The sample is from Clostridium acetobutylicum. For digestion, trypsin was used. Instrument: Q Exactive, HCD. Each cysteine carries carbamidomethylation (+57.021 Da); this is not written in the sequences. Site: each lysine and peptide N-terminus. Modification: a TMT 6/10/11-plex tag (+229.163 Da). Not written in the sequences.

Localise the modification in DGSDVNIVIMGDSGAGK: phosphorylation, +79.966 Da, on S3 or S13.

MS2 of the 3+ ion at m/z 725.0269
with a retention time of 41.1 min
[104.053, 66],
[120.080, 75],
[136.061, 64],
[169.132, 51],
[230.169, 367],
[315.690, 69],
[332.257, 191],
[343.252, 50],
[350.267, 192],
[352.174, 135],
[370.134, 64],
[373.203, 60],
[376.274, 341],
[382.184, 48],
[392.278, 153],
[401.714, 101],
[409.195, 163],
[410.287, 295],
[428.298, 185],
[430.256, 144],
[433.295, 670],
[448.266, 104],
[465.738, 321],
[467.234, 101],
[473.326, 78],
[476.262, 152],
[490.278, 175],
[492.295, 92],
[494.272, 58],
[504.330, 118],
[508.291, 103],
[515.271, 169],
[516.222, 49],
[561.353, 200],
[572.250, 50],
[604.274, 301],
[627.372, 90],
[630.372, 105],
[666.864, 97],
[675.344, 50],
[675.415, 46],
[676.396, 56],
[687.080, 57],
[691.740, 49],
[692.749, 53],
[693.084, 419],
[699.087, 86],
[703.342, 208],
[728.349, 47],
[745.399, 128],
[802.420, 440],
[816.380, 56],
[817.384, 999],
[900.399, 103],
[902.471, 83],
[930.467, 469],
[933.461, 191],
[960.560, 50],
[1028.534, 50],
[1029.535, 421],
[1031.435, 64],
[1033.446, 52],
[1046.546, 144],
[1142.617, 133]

Modification at S13 explains b6 at 817.384, b7 at 930.467 and b8 at 1029.535; modification at S3 does not. The location is S13: DGSDVNIVIMGDS(+79.97)GAGK.

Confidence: 99%
Assigned peaks: 376.274 = y1 | 433.295 = y2 | 504.330 = y3 | 561.353 = y4 | 728.349 = y5 | 900.399 = y7 | 1031.435 = y8 | 516.222 = y8^2 | 604.274 = b4 | 703.342 = b5 | 817.384 = b6 | 930.467 = b7 | 1029.535 = b8 | 1142.617 = b9 | 630.372 = y5-H3PO4 | 315.690 = y5-H3PO4^2 | 745.399 = y6-H3PO4 | 373.203 = y6-H3PO4^2 | 802.420 = y7-H3PO4 | 401.714 = y7-H3PO4^2 | 933.461 = y8-H3PO4 | 467.234 = y8-H3PO4^2 | 1046.546 = y9-H3PO4 | 675.344 = a5 | 902.471 = a7 | 104.053 = immonium M | 230.169 = intact tag